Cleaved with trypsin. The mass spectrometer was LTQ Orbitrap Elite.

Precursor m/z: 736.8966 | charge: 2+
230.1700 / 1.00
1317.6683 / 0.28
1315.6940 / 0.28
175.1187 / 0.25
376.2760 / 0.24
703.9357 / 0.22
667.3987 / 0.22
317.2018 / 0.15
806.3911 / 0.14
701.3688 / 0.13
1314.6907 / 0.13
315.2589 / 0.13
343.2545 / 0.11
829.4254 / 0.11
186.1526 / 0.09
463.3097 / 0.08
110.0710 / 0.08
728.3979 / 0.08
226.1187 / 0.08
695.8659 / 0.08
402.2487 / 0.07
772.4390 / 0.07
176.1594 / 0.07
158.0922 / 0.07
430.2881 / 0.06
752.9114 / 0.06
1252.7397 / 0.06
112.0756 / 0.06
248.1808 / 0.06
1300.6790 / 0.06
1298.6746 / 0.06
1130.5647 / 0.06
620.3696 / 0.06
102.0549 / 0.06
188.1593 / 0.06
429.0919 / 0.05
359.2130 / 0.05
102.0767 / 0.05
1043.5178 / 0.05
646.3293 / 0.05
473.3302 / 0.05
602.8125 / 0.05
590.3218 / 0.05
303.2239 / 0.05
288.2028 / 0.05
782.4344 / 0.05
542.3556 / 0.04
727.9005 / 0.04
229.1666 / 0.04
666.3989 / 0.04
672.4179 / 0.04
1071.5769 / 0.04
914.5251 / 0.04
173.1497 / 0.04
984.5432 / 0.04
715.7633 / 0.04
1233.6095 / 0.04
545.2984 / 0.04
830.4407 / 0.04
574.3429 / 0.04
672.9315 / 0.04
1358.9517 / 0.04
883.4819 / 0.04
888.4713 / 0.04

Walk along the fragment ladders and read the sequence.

The precursor, m/z 736.8966 with charge state 2+, has neutral mass 1471.779 Da.

y series from the C-terminal end, starting value H2O + H+ (19.018):
y1 376.2760: +357.2582 = K(+229.16)
y2 463.3097: +87.0337 = S
y4 667.3987: +204.0890 = a gap that could be F + G
y5 782.4344: +115.0357 = D
y6 883.4819: +101.0475 = T
y7 1043.5178: +160.0359 = C(+57.02)
Delta (MH+ - last y): 429.27 = a gap that could be L/I + S, or T + V, after taking off the terminal +229.16

b-ion series, N-terminus onward, starting at 1.007 (a proton):
b1 317.2018: +316.1945 = S with the terminal +229.16
b2 430.2881: +113.0863 = L/I
b3 590.3218: +160.0337 = C(+57.02)
b5 806.3911: +216.0693 = a gap that could be D + T, or E + S

Putting the steps together: [+229.1629]-SLC[+57.0215]TD[204.0890]SK[+229.1629]. This is not a full sequence. Each L may be isoleucine.

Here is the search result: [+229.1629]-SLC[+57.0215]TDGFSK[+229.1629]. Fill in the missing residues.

204.0890: GF, 204.090 by calculation
Total: 1471.775 Da calculated, 1471.779 Da from the precursor.

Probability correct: 99%
Marked peaks: tag ion 230.1700; b1 317.2018; y1 376.2760; b2 430.2881; y2 463.3097; b3 590.3218; y4 667.3987; prec-H2O++ 727.9005; prec-H2O++ isotope 728.3979; y5 782.4344; b5 806.3911; y6 883.4819; y7 1043.5178